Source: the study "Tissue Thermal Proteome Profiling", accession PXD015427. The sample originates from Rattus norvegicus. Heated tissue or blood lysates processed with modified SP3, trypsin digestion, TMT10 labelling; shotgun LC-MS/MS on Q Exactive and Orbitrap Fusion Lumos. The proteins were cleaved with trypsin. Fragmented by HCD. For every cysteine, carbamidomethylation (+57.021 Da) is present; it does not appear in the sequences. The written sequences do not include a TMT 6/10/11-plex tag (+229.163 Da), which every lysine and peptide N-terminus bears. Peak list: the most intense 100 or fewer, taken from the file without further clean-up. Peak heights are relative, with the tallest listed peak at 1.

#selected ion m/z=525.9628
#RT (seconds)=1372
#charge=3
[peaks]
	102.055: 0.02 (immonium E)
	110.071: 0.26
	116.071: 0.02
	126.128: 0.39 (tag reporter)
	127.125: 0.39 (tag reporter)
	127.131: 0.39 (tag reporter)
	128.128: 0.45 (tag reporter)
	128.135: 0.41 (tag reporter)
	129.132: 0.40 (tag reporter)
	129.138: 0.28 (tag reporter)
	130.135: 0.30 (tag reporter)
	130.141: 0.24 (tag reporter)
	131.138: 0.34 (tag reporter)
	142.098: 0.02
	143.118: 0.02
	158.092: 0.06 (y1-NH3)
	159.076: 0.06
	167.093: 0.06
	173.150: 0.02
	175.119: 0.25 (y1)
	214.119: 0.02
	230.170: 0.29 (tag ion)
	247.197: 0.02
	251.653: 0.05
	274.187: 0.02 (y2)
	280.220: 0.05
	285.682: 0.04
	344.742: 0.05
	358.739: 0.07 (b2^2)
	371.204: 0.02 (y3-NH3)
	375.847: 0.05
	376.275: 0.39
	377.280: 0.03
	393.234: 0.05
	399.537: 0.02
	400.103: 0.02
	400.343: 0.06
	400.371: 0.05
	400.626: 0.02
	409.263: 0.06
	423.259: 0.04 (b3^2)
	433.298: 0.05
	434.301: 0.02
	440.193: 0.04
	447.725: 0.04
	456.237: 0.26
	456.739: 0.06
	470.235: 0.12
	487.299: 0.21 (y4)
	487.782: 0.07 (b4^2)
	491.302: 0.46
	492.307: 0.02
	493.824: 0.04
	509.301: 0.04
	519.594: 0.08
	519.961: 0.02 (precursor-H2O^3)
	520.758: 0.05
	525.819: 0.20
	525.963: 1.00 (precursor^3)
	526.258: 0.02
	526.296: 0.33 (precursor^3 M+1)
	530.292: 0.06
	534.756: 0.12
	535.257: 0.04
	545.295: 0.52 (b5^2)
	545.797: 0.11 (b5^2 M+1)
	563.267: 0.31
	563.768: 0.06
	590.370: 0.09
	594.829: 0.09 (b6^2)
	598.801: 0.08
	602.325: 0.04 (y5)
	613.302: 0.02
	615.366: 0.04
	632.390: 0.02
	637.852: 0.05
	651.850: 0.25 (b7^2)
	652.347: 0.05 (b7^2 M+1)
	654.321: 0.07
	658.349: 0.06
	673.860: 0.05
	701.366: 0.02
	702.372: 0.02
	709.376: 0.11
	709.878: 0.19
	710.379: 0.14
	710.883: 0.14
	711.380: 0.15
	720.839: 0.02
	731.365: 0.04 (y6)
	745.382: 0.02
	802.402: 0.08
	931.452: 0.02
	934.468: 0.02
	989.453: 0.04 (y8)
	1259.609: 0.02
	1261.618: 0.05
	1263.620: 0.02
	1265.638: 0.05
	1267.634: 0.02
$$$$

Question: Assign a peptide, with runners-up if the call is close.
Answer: KEEEDVNVR [0.99]

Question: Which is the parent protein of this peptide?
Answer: Rho guanine nucleotide exchange factor 12 (Arhgef12, Q5BMA6), residues 1405 to 1413.